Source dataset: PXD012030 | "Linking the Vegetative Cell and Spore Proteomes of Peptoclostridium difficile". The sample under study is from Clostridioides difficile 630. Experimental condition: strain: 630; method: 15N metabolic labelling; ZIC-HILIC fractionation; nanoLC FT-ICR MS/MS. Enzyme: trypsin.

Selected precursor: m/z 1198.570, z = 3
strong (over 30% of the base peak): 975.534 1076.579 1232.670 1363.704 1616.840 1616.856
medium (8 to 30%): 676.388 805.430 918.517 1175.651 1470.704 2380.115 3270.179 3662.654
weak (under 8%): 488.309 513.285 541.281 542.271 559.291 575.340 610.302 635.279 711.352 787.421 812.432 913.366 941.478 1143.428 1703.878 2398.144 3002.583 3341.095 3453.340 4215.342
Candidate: NYNKDYDDDFTEVSALSPGVMGVTGIETSEIVK
Certainty: very likely, 90%
Mods: none | Molecular formula: C156H241N37O58S | Theoretical neutral mass: 3592.6767 Da | Explained intensity: 75% | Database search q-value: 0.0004 | Source protein: Germination protease (gpr, Q182F6) | Residues: 132-164 | Taxon: Clostridioides difficile | Residues the ladder does not order: N1-D5, Y6-D7, F10-L16, P18-V20, E30-K33
Assignments:
  1232.670 y12
  1076.579 y10
  975.534 y9
  1363.704 y13
  1616.856 y16
  805.430 y7
  1175.651 y11
  918.517 y8
  676.388 y6
  787.421 y7-H2O
  1143.428 b9
  1703.878 y17
  913.366 b7
  541.281 int(PGVMGV)
  635.279 b5
  488.309 y4
  575.340 y5